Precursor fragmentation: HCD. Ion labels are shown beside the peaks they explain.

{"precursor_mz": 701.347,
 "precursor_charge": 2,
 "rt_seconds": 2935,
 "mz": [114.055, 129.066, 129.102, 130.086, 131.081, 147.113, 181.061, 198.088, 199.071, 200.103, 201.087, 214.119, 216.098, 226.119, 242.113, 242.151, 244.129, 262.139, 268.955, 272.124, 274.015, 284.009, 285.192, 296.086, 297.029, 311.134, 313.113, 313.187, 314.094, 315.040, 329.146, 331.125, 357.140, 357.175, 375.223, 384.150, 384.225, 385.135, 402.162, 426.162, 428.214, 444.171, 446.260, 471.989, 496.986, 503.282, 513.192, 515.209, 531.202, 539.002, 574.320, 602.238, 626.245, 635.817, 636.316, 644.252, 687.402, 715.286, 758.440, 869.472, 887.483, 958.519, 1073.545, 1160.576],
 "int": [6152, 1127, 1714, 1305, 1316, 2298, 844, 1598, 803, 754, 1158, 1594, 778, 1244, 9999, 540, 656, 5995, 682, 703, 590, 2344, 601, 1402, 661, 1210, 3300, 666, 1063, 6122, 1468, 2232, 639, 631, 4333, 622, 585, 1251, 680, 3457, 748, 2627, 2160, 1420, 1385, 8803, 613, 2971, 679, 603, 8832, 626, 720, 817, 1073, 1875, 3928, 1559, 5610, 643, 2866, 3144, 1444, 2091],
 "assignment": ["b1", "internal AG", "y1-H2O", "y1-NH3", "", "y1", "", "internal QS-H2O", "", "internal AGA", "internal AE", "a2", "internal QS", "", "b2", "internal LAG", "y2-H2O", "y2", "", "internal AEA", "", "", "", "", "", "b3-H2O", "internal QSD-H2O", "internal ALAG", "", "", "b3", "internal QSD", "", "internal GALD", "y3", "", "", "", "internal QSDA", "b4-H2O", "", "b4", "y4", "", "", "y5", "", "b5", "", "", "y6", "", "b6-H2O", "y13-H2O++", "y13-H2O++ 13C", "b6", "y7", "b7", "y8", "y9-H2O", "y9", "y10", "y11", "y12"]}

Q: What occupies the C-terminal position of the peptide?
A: Lysine, written K.

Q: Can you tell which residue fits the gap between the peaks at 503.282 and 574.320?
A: Spacing 71.038 -> alanine (A), residue mass 71.037.

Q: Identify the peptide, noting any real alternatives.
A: (ac)-AQSDAEALAGALDK
Certainty: 99%
Competing matches: none found

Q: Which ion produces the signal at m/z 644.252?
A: m/z 644.252 corresponds to b6, i.e. the first 6 residues (AQSDAE), charge 1+.

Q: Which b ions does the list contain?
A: b1, b2, b3, b4, b5, b6 and b7.